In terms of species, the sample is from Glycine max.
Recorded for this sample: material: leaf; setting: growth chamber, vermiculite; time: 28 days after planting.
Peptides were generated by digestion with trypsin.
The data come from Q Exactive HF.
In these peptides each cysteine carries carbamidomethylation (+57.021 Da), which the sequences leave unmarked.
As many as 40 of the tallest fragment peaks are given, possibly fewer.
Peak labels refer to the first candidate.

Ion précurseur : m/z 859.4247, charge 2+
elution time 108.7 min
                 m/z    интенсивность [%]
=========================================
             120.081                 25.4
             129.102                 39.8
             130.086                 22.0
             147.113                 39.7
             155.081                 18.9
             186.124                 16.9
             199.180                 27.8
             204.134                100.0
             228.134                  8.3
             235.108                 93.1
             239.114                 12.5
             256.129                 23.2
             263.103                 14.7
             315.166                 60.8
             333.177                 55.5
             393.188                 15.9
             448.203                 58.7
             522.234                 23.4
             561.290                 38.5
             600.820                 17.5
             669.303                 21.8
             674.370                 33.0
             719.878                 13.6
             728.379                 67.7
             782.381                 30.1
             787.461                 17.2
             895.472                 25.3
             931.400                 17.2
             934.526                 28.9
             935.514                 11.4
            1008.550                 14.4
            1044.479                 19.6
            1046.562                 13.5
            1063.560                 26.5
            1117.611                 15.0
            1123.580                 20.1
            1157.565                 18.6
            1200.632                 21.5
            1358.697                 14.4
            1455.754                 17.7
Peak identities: 147.113 is y1, 204.134 is y2, 333.177 is y3, 448.203 is y4, 561.290 is y5, 674.370 is y6, 787.461 is y7, 934.526 is y8, 1063.560 is y9, 1200.632 is y10, 600.820 is y10 2+, 1358.697 is y12, 1455.754 is y13, 728.379 is y13 2+, 263.103 is b2, 931.400 is b8, 1044.479 is b9, 1157.565 is b10, 129.102 is y1-H2O, 130.086 is y1-NH3, 186.124 is y2-H2O, 315.166 is y3-H2O, 235.108 is a2, 155.081 is int(PG), 239.114 is int(TH), 256.129 is int(PGT), 393.188 is int(PGTH), 522.234 is int(PGTHE), 669.303 is int(PGTHEF), 120.081 is imm F
Leading candidate: DFPGTHEFLLLDEGK (0.99)
Precursor mass error: -0.6 ppm
Bonds covered: 12 of 14
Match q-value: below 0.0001
Measured neutral mass: 1716.835 Da
Order not fixed by the main ion series: D1-F2, G4-T5